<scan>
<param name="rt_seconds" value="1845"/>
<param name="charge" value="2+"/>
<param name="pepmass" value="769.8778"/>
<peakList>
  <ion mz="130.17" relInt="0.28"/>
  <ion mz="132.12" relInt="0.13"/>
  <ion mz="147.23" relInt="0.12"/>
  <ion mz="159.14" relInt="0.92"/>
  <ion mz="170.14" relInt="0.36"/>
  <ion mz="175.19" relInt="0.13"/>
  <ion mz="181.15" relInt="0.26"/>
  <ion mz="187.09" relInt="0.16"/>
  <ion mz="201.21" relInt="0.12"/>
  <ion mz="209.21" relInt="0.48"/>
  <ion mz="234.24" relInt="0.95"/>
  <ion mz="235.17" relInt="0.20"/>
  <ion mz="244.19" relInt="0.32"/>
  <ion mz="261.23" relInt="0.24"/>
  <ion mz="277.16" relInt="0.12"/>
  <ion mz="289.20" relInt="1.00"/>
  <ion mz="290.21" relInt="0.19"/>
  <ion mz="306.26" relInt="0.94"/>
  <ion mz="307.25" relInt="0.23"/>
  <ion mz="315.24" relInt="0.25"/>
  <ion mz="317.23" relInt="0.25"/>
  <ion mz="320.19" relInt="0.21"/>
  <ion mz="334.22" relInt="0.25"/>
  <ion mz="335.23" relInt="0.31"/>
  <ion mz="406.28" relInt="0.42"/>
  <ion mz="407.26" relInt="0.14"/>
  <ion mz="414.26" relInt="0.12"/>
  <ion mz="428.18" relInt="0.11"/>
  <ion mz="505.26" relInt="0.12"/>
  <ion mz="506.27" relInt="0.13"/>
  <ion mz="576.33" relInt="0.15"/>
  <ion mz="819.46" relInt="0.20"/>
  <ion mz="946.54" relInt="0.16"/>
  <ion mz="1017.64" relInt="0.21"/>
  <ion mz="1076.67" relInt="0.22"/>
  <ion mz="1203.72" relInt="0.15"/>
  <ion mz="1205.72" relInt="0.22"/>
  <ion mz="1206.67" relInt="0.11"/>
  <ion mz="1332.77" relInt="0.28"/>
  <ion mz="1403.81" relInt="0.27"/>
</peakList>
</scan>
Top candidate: WFEGSINEAVATSK (0.99)
PTMs: none
Molecular formula: C69H103N17O23
Precursor error: -0.1 ppm
Share of listed intensity explained: 42%
Bonds covered: 9 of 13
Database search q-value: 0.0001
Source protein: UBX domain-containing protein 4 (408433, A0A7M7TER6)
Residues: 3-16
Labelled peaks:
mz,ion
147.23,y1
234.24,y2
335.23,y3
406.28,y4
505.26,y5
576.33,y6
819.46,y8
1076.67,y11
1205.72,y12
334.22,b2
130.17,y1-NH3
946.54,b8-NH3
306.26,a2
317.23,y3-H2O or b2-NH3
407.26,y4 13C
1206.67,y12 13C

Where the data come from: The sample comes from Apis mellifera. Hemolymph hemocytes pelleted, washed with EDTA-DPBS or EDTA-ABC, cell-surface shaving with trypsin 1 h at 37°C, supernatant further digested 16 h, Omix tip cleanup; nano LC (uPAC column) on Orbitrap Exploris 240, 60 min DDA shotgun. Experimental condition: material: hemocytes; extract: cell-surface tryptic shaving peptides. Digested with trypsin. The measurements used Orbitrap Exploris 240 as the mass spectrometer and HCD for fragmentation. Fragment tolerance: 0.5 m/z.